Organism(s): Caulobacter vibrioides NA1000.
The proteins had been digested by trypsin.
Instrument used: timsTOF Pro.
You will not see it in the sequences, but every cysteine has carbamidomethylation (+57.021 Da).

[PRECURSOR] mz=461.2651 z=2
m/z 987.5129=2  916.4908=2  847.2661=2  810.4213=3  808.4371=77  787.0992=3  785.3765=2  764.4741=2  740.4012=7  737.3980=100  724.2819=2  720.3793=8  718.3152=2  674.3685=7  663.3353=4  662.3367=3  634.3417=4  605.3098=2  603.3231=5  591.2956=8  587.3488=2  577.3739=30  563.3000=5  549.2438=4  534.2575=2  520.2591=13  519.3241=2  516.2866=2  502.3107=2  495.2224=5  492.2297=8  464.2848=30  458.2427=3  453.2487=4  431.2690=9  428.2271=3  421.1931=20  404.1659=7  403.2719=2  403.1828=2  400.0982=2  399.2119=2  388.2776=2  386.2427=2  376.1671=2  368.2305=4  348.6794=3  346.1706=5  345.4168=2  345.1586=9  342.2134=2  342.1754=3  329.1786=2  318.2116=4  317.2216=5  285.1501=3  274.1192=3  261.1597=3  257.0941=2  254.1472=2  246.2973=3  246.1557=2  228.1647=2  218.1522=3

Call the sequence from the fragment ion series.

With m/z 461.2651 and charge 2+, the precursor has a neutral mass of 920.516 Da.

Reading from the C-terminal end, the y series starts at water plus a proton (19.018):
y2 218.1522: +199.1344 = a gap, perhaps A + K
y3 317.2216: +99.0694 = V
y4 464.2848: +147.0632 = F
y5 577.3739: +113.0891 = L/I
y6 737.3980: +160.0241 = C(+57.02)
y7 808.4371: +71.0391 = A
From the last y ion to the intact peptide (MH+): 113.09 = L/I

b ions in order from the N-terminus, measured from a proton (1.007):
b(n) 345.1586: +344.1513 = an open gap
b(n) 458.2427: +113.0841 = L/I
b(n) 605.3098: +147.0671 = F
What remains between the final b ion and the whole peptide (MH+, less water)? 298.20 = an open gap

These steps get as far as LACLFV(199.1344 Da), leaving the gaps open. L is written for L/I.

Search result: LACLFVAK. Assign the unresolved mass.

AK weighs 199.132, for the gap of 199.1344.
Total: 920.515 Da calculated, 920.516 Da from the precursor.

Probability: 0.99
Marked peaks: 737.3980 is y6, 808.4371 is y7, 464.2848 is y4, 577.3739 is y5, 421.1931 is internal CLF, 520.2591 is internal CLFV, 345.1586 is b3, 492.2297 is internal ACLF, 720.3793 is y6-NH3, 317.2216 is y3, 261.1597 is internal LF, 218.1522 is y2, 274.1192 is internal CL, 458.2427 is b4, 605.3098 is b5